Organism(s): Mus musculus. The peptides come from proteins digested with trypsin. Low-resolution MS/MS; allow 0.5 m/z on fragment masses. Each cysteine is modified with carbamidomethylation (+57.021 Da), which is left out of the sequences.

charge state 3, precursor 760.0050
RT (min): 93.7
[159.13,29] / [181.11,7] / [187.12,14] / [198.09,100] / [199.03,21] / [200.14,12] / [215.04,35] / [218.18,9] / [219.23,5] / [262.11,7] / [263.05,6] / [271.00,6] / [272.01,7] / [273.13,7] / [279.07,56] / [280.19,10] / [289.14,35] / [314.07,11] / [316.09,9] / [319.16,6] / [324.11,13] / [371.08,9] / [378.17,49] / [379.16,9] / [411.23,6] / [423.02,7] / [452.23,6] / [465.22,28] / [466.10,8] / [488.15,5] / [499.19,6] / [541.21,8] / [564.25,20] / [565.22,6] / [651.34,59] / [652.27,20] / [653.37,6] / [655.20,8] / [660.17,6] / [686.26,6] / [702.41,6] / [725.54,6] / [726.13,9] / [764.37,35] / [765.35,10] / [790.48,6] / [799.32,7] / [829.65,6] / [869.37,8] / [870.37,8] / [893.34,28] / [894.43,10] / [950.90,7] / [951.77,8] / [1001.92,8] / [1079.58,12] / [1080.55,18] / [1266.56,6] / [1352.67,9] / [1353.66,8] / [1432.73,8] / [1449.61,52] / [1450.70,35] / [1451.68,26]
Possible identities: {"MM[+15.9949]VYCKPSGEWEISVSCAK": "60%", "M[+15.9949]MVYCKPSGEWEISVSCAK": "40%"}
Positional isomers that this scan does not fully resolve.
Precursor neutral mass: 2276.993 Da
Annotated peaks under the best match: 159.13 imm W, 218.18 y2, 279.07 b2, 378.17 y3 or b3, 465.22 y4, 466.10 y4 iso1, 541.21 b4, 564.25 y5, 565.22 y5 iso1, 651.34 y6, 652.27 y6 iso1, 725.54 y13(2+), 764.37 y7, 765.35 y7 iso1, 869.37 y15(2+), 893.34 y8, 894.43 y8 iso1, 1079.58 y9, 1352.67 y12, 1353.66 y12 iso1, 1449.61 y13, 1450.70 y13 iso1